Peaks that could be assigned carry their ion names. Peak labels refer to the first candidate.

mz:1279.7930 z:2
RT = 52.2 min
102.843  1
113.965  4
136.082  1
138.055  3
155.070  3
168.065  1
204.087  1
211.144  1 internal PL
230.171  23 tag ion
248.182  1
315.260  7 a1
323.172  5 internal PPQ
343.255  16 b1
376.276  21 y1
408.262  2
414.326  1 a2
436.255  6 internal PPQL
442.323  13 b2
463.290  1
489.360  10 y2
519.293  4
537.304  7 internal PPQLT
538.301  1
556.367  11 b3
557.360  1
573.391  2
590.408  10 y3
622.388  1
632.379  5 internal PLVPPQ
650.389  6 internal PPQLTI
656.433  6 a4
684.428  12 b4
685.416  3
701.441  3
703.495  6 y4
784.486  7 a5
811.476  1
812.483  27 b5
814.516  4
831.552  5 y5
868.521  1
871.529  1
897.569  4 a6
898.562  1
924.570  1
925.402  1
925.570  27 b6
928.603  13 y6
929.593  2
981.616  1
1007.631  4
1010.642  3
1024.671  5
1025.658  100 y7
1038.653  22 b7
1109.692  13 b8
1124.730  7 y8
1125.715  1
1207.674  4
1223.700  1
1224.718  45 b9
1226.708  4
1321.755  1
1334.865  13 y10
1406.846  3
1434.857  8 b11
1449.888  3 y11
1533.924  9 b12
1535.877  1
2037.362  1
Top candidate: (+229.16)-LVNQQLLADPLVPPQLTIK(+229.16)
Confidence: confident, 99%
Chemical formula: C113[13C]8H206N26[15N]2O31 | Error: +4.0 ppm | Backbone bonds with an ion: 17 of 18 | Observed mass: 2557.571 Da | Order not fixed by the main ion series: P10-L11

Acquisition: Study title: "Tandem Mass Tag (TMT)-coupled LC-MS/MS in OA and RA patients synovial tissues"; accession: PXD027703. The biological source of the sample is Homo sapiens. Proteins were subjected to digestion with trypsin. Spectra were recorded on Q Exactive using HCD fragmentation.